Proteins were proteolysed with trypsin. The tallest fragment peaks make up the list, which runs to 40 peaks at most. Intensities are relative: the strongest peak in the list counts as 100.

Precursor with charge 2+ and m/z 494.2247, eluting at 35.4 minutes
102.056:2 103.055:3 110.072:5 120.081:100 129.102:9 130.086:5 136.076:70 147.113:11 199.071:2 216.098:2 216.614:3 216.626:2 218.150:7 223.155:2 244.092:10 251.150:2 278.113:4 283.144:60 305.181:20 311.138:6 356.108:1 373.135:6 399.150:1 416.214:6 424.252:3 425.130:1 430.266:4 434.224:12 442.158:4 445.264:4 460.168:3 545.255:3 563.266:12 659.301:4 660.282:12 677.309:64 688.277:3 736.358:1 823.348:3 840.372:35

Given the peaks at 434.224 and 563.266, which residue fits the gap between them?
The observed gap, 129.042, agrees with the residue mass of glutamate (E), 129.043.

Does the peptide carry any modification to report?
Nope.

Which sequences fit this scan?
FYNEESAK, firm, 99%

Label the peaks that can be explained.
102.06 imm E, 120.08 imm F, 129.10 y1-H2O, 130.09 y1-NH3, 136.08 imm Y, 147.11 y1, 216.10 int(NE-CO), 218.15 y2, 244.09 int(NE), 278.11 int(YN), 283.14 a2, 305.18 y3, 311.14 b2, 373.14 int(NEE), 416.21 y4-H2O, 434.22 y4, 460.17 int(NEES), 545.26 y5-H2O, 563.27 y5, 659.30 y6-H2O, 660.28 y6-NH3, 677.31 y6, 823.35 y7-NH3, 840.37 y7

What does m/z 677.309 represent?
Ion y6 is the peak at m/z 677.309: the last 6 residues (NEESAK), charge 1+.

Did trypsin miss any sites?
No missed cleavages.

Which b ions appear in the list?
b2.